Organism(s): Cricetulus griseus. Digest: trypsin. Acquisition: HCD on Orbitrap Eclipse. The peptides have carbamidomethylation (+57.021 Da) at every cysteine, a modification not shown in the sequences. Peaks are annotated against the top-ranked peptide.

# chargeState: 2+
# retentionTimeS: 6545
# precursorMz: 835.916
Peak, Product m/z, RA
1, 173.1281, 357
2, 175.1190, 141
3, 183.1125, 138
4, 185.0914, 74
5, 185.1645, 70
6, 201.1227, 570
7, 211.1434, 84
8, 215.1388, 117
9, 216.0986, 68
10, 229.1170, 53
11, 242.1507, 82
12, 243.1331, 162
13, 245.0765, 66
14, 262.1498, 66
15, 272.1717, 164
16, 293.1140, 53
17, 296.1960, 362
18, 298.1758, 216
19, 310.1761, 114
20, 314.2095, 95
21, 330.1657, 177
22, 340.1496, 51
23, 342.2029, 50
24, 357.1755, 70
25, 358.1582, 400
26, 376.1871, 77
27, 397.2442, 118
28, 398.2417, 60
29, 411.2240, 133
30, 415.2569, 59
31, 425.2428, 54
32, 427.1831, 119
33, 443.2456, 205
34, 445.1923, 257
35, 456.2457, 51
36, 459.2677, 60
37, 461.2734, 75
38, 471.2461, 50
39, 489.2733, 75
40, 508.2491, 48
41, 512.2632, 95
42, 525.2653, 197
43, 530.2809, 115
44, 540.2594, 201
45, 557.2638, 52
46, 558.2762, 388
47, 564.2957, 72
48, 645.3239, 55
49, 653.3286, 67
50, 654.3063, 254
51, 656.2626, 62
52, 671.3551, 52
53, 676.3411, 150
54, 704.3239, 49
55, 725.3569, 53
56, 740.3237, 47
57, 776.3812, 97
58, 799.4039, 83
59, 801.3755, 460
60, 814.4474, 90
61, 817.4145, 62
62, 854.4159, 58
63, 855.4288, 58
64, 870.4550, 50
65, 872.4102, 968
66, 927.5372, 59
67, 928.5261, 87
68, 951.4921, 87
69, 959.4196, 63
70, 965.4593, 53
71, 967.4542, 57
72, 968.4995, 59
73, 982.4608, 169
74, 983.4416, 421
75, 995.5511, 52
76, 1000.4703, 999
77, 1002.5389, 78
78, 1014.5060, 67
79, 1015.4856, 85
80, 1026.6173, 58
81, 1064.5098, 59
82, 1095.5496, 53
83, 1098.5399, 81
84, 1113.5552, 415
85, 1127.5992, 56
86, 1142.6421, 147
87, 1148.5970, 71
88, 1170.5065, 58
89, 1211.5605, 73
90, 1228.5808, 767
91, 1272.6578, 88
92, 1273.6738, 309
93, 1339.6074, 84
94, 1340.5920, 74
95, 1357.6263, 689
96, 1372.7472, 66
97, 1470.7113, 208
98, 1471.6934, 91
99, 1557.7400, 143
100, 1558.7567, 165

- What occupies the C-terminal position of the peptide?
  Lysine, i.e. K.

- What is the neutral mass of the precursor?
  Multiplying (m/z − 1.00728) by 2 gives a neutral mass of 1669.817 Da.

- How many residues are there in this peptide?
  It contains 14 residues.

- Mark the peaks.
  - 310.1761: y2 +YK
- 411.2240: y3 +T
- 525.2653: y4 +N
- 654.3063: y5 +E
- 801.3755: y6 +F
- 872.4102: y7 +A
- 1000.4703: y8 +Q
- 1113.5552: y9 +I
- 1228.5808: y10 +D
- 1357.6263: y11 +E
- 1470.7113: y12 +L
- 1557.7400: y13 +S
- 201.1227: b2 +IS
- 314.2095: b3 +L
- 443.2456: b4 +E
- 558.2762: b5 +D
- 671.3551: b6 +I
- 870.4550: b8 +QA
- 982.4608: y8-H2O
- 983.4416: y8-NH3
- 1095.5496: y9-H2O
- 1211.5605: y10-NH3
- 1339.6074: y11-H2O
- 1340.5920: y11-NH3
- 183.1125: b2-H2O
- 296.1960: b3-H2O
- 425.2428: b4-H2O
- 540.2594: b5-H2O
- 173.1281: a2
- 415.2569: a4
- 530.2809: a5
- 215.1388: internal LE-CO
- 216.0986: internal NT
- 229.1170: internal DI
- 242.1507: internal IQ
- 243.1331: internal LE
- 245.0765: internal ED
- 330.1657: internal SLE
- 340.1496: internal LED-H2O
- 357.1755: internal DIQ
- 358.1582: internal LED
- 445.1923: internal SLED
- 471.2461: internal LEDI
- 1558.7567: y13 iso1

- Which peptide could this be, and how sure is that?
  ISLEDIQAFENTYK
Reliability: very strong
Probably mixed in: SPLVMDVLNIQGVQR [z=2] - y1 175.1190, b2 185.0914, b3 298.1758, b4 397.2442, y4 459.2677, y7 814.4474, y8 927.5372